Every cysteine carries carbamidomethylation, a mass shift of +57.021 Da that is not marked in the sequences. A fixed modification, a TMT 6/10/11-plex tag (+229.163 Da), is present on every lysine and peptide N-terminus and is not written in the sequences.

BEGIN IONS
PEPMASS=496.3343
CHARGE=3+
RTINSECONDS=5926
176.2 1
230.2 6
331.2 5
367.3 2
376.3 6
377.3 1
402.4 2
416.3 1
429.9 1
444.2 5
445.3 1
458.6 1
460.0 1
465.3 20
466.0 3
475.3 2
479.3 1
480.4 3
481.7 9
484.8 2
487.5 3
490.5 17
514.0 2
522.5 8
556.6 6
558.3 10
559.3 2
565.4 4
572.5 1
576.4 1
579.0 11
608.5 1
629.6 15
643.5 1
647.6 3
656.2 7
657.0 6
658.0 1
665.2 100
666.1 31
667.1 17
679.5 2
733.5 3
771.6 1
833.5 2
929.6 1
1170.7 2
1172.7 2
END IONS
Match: TLNPVKK - 98%
PTMs: only the fixed ones | Formula: C60[13C]12H126N13[15N]3O16 | Backbone bonds with an ion: 5 of 6 | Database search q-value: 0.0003 | Protein match: Polymeric immunoglobulin receptor (Pigr, P15083) | Location: 532-538 | Neutral mass: 1485.981 Da | Cleavage: one end was not made by the enzyme | Stretches of unproven order: P4-V5
Assigned peaks:
b1	331.2
y1	376.3
y1 13C	377.3
b2	444.2
b2 13C	445.3
y4^2	465.3
parent-H2O^3	490.5
y5^2	522.5
b6^2	556.6
b3	558.3
b3 13C	559.3
y6^2	579.0
y2	733.5
y4	929.6

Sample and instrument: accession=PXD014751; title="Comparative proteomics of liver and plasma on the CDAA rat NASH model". Organism of origin: Rattus norvegicus. Recorded for this sample: strain: Han Wistar (RjHan:WI); time: 12 weeks on diet; diet: CDAA and CSAA animals mixed in one TMT plex. enzyme=trypsin. For these measurements the instrument was Orbitrap Fusion Lumos and fragmentation was done by CID. Low-resolution MS/MS; allow 0.5 m/z on fragment masses.